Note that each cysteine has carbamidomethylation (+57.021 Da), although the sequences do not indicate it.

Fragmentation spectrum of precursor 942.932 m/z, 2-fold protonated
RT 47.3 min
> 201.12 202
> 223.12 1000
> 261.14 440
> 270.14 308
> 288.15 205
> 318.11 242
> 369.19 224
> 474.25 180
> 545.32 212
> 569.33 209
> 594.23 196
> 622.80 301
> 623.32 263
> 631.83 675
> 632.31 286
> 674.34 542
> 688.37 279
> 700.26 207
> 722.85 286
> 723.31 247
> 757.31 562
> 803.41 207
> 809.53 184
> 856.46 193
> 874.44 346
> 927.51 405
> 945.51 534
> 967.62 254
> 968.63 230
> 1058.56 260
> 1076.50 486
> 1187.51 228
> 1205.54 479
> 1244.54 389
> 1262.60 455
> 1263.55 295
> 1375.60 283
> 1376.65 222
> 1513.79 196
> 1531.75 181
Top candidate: EEGKTEEAAMEGLSSLFG
Probability: 99%
PTMs: none
Cleavages seen: 10 of 17
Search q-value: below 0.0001
Source protein: Large ribosomal subunit protein P1 (rpl12, A9A571)
Precursor neutral mass: 1883.849 Da
Order taken from the database: E1-T5, S14-L16, F17-G18
Peaks accounted for: y2 at 223.12; a3 at 288.15; b5 at 545.32; y6 at 623.32; b12²⁺ at 631.83; b6 at 674.34; b13²⁺ at 688.37; b7 at 803.41; y8 at 809.53; b8-H2O at 856.46; b8 at 874.44; b9-H2O at 927.51; b9 at 945.51; b10-H2O at 1058.56; b10 at 1076.50; b11-H2O at 1187.51; b11 at 1205.54; b12-H2O at 1244.54; b12 at 1262.60; b12 13C at 1263.55; b13 at 1375.60; b13 13C at 1376.65; b15-H2O at 1531.75

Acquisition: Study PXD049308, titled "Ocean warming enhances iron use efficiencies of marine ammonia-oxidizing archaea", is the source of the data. Origin (species): Nitrosopumilus maritimus SCM1. Experimental condition: strain: SCM1; material: whole cells; medium: trace metal clean medium with 1 mM ammonia. Protease: trypsin. The data come from Orbitrap Fusion. Fragment m/z values are accurate only to about 0.5.